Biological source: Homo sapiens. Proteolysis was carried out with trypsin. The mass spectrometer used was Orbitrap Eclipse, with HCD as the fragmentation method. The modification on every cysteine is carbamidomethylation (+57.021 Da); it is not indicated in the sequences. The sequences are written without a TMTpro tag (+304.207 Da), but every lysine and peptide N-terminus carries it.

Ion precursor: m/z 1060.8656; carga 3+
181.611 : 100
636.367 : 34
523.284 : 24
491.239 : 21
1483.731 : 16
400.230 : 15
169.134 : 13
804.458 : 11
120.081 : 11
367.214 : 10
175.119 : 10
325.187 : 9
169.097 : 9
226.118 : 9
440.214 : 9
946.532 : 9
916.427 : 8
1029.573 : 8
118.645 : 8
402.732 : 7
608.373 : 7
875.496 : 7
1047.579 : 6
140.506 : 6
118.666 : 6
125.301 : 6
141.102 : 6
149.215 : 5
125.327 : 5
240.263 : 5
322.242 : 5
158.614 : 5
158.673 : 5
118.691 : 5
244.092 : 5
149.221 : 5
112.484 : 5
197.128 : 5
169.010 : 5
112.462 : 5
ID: W[Dioxidation]LPAAATFPVQDPASGAALGM[Oxidation]VADCGVR
How sure: 40%
Not ruled out: nothing close
Precursor neutral mass: 3179.575 Da
Labelled peaks: 636.37 b2, 523.28 b1, 491.24 y4, 1483.73 y16-CH4SO, 804.46 b4, 120.08 immonium F, 175.12 y1, 325.19 internal-PVQ, 440.21 internal-PVQD, 946.53 b6, 916.43 y9-CH4SO, 1029.57 b7-H2O, 608.37 a2, 875.50 b5, 1047.58 b7